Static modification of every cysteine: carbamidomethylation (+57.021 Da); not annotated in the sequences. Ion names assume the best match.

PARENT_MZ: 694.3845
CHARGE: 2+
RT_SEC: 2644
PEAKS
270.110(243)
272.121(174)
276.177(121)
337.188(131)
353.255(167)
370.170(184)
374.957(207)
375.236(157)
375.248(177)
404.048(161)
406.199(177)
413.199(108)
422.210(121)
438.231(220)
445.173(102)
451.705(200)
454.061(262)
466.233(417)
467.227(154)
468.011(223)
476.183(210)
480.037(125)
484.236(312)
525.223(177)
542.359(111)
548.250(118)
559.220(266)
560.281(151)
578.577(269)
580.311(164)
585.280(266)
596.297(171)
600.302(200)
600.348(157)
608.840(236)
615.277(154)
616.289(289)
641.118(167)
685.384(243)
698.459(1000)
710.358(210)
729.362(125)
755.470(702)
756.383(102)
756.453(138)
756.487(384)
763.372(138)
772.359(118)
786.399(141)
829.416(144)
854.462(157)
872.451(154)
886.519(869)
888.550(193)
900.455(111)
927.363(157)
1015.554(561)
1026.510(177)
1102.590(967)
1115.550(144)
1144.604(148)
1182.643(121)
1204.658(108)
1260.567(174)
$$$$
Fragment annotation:
y6	698.459
y10	1102.590
y8	886.519
y7	755.470
y9	1015.554
b5-18	484.236
parent-18^2	685.384
y3	375.236
b6-18	615.277
a9	872.451
b9	900.455
ID: ATISEMGPLLLSR (confidence 0.99)
Molecular formula: C60H106N16O19S
Monoisotopic mass: 1386.7541 Da
Precursor error: +0.3 ppm
Backbone bonds with an ion: 7 of 12
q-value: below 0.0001
Protein: Helicase HerA-like C-terminal domain-containing protein (BruAb1_0585, Q57EH1)
Residues: 118-130
Neutral mass: 1386.754 Da
Residues the ladder does not order: A1-I3, P8-L9, L11-R13

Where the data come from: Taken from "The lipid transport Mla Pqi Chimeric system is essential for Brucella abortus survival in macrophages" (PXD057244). Taxonomy: Brucella abortus. Experimental condition: material: cell lysate; extract: Strep-tag affinity pull-down of MpcA (MagStrep XT beads). The sample was digested using trypsin. Mass spectrometer: timsTOF Pro.